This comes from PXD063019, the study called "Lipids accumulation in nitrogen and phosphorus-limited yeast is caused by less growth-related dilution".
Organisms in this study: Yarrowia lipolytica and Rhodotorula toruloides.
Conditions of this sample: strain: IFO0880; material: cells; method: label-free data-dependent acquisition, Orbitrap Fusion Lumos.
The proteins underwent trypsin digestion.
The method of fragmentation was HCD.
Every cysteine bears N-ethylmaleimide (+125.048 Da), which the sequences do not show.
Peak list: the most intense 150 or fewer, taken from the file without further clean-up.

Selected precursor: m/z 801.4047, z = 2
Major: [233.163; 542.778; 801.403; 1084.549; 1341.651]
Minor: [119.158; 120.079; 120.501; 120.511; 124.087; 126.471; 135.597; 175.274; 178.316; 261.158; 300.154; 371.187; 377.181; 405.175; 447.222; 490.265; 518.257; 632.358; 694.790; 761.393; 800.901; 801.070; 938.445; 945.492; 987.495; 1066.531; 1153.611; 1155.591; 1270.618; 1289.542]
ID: FIADAPPEEGVTLDK
Probability correct: 0.99
Modified residues: none; Elemental formula: C72H112N16O25; Calculated mass: 1600.7985 Da; Mass error: -2.2 ppm; Matched intensity: 77%; Cleavages seen: 7 of 14; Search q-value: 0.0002
Annotated peaks:
120.08 → immonium F
233.16 → a2
261.16 → b2
300.15 → int IAD
447.22 → b4
490.27 → a5
518.26 → b5
542.78 → y10^2+
632.36 → y6
761.39 → y7
801.40 → parent^2+
987.50 → y9
1066.53 → y10-H2O
1084.55 → y10
1155.59 → y11
1270.62 → y12
1341.65 → y13